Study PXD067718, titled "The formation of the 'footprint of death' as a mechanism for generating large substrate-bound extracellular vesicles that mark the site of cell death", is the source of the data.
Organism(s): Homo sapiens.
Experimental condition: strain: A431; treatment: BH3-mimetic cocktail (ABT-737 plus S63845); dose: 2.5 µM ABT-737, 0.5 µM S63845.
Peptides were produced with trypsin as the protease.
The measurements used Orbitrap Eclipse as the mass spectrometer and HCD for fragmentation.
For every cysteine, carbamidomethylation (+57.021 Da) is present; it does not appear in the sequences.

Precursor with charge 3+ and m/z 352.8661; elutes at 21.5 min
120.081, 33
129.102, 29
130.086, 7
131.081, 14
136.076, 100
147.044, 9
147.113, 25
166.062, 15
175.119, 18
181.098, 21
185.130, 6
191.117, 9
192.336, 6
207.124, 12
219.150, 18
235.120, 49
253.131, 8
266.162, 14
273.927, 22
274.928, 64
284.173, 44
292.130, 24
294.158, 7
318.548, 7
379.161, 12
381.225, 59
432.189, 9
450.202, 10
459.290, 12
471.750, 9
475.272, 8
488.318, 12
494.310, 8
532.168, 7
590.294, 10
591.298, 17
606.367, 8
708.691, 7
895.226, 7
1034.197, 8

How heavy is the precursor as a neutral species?
In daltons, 1055.576, from (m/z − 1.00728) × 3.

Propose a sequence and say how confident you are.
YQSALLPHK
Estimated confidence: confident, 99%
Other candidates: none in contention

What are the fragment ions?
[(129.102, "y1-H2O"), (130.086, "y1-NH3"), (136.076, "immonium Y"), (147.113, "y1"), (185.130, "internal AL"), (191.117, "y3(2+)"), (207.124, "internal PH-CO"), (235.120, "internal PH"), (266.162, "y2-H2O"), (284.173, "y2"), (292.130, "b2"), (379.161, "b3"), (381.225, "y3"), (432.189, "b4-H2O"), (450.202, "b4"), (494.310, "y4")]

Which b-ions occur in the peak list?
b2, b3 and b4.